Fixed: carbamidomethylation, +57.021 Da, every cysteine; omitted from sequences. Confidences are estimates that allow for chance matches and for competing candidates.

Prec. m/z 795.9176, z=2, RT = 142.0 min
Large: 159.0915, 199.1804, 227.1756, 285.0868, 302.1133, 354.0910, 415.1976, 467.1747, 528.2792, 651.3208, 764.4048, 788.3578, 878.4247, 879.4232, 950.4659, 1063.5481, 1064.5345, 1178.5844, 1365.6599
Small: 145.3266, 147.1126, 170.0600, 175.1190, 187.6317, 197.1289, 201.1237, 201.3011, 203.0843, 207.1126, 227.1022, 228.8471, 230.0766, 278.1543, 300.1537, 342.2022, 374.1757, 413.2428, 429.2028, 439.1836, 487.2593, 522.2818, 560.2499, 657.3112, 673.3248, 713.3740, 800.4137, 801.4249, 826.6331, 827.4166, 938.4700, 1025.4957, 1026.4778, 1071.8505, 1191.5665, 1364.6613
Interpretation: ILWDLADIEMIMK
Match confidence: near certain
Modified residues: none
Precursor error: +0.6 ppm
Share of listed intensity explained: 59%
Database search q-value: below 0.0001
Order taken from the database: M10-I11
Matched peaks:
* 147.11 = y1
* 159.09 = immonium W
* 199.18 = a2
* 227.18 = b2
* 278.15 = y2
* 300.15 = DLA internal
* 302.11 = WD internal
* 374.18 = IEM internal
* 413.24 = LADI internal
* 415.20 = LWD internal
* 487.26 = IEMI internal
* 522.28 = y4
* 528.28 = b4
* 651.32 = y5
* 764.40 = y6
* 827.42 = b7
* 879.42 = y7
* 950.47 = y8
* 1063.55 = y9
* 1178.58 = y10
* 1364.66 = y11

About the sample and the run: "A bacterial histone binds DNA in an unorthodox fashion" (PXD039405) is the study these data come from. Proteins were proteolysed with trypsin. MS2 fragmentation method: HCD.